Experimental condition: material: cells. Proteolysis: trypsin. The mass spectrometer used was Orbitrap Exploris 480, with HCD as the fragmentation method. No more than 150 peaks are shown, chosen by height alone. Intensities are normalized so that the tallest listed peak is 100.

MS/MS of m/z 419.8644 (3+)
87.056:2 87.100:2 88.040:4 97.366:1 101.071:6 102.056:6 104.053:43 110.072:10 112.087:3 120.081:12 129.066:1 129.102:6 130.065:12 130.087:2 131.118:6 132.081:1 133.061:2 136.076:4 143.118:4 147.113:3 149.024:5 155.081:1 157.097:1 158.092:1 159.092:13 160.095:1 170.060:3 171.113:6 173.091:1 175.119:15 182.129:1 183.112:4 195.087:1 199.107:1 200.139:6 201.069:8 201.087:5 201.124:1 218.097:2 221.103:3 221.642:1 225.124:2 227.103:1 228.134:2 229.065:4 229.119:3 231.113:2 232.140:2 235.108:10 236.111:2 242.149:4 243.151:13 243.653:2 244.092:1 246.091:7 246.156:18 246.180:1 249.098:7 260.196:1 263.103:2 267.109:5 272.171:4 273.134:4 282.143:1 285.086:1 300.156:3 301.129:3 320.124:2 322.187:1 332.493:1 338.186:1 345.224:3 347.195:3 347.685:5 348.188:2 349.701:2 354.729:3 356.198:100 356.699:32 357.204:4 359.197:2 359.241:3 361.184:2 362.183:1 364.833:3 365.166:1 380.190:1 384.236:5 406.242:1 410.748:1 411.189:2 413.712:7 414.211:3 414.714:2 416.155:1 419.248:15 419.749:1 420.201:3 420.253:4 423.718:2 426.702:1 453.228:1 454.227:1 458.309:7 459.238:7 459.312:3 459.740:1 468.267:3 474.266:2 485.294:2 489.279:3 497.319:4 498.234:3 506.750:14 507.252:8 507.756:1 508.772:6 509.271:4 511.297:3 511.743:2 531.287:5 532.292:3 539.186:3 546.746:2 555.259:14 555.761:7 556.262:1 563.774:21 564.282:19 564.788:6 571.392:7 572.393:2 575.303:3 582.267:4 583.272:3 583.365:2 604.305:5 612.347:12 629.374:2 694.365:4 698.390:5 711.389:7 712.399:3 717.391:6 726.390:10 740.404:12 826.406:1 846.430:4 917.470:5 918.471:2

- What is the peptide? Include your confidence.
  MNWDPEGRPR, 99%

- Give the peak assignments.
  175.119: y1
272.171: y2
485.294: y4
243.151: y4^2
711.389: y6
356.198: y6^2
413.712: y7^2
506.750: y8^2
563.774: y9^2
246.091: b2
158.092: y1-NH3
468.267: y4-NH3
694.365: y6-NH3
347.195: y6-H2O^2
347.685: y6-NH3^2
498.234: y8-NH3^2
555.259: y9-NH3^2
229.065: b2-NH3
218.097: a2
199.107: internal PE-CO
227.103: internal PE
273.134: internal NW-CO
301.129: internal NW
416.155: internal NWD
87.056: Imm-N
88.040: Imm-D
102.056: Imm-E
104.053: Imm-M
112.087: Imm-R-NH3
159.092: Imm-W
160.095: Imm-W+i
243.653: y4^2+i
348.188: y6-NH3^2+i
356.699: y6^2+i
357.204: y6^2+2i
414.211: y7^2+i
414.714: y7^2+2i
507.252: y8^2+i
507.756: y8^2+2i
555.761: y9-NH3^2+i
556.262: y9-NH3^2+2i